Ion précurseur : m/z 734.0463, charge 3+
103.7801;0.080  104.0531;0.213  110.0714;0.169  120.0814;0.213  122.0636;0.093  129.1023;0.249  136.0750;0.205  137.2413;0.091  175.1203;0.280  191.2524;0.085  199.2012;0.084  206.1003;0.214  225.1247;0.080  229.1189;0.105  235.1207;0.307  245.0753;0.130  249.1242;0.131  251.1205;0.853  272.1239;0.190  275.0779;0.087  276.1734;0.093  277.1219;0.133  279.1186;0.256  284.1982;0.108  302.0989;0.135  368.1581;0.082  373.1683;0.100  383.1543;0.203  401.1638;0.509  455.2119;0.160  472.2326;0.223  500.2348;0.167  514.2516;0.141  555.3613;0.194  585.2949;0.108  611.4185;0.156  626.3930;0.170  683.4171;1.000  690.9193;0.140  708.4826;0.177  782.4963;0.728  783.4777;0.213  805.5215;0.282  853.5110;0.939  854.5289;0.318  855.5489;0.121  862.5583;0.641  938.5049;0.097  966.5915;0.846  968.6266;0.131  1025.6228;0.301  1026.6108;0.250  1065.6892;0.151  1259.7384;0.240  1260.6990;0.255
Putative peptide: MFEEFKEPHYGPPPLLLR, strong, 90%
Mods: none; Monoisotopic mass: 2199.1187 Da; Mass error: -0.7 ppm; Intensity explained: 26%; Protein: 3-hydroxybutyryl-CoA dehydrogenase (fadB2, P9WNP7)
Assignments:
103.7801;0.080 [?]  104.0531;0.213 [imm M]  110.0714;0.169 [imm H]  120.0814;0.213 [imm F]  122.0636;0.093 [?]  129.1023;0.249 [?]  136.0750;0.205 [imm Y]  137.2413;0.091 [?]  175.1203;0.280 [y1]  191.2524;0.085 [?]  199.2012;0.084 [?]  206.1003;0.214 [?]  225.1247;0.080 [?]  229.1189;0.105 [?]  235.1207;0.307 [?]  245.0753;0.130 [?]  249.1242;0.131 [?]  251.1205;0.853 [a2]  272.1239;0.190 [?]  275.0779;0.087 [?]  276.1734;0.093 [?]  277.1219;0.133 [?]  279.1186;0.256 [b2]  284.1982;0.108 [?]  302.0989;0.135 [?]  368.1581;0.082 [?]  373.1683;0.100 [?]  383.1543;0.203 [?]  401.1638;0.509 [?]  455.2119;0.160 [?]  472.2326;0.223 [?]  500.2348;0.167 [?]  514.2516;0.141 [?]  555.3613;0.194 [?]  585.2949;0.108 [?]  611.4185;0.156 [?]  626.3930;0.170 [?]  683.4171;1.000 [?]  690.9193;0.140 [?]  708.4826;0.177 [y6]  782.4963;0.728 [?]  783.4777;0.213 [?]  805.5215;0.282 [?]  853.5110;0.939 [?]  854.5289;0.318 [?]  855.5489;0.121 [?]  862.5583;0.641 [y8]  938.5049;0.097 [?]  966.5915;0.846 [?]  968.6266;0.131 [?]  1025.6228;0.301 [y9]  1026.6108;0.250 [?]  1065.6892;0.151 [?]  1259.7384;0.240 [y11]  1260.6990;0.255 [?]

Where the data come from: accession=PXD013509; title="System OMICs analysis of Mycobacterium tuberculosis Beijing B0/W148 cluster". The sample was sourced from Mycobacterium tuberculosis. Experimental condition: material: cells; medium: Middlebrook 7H9 with OADC; extract: whole-cell lysate, in-gel trypsin digest. Peptides were generated by digestion with trypsin. Spectra from Q Exactive.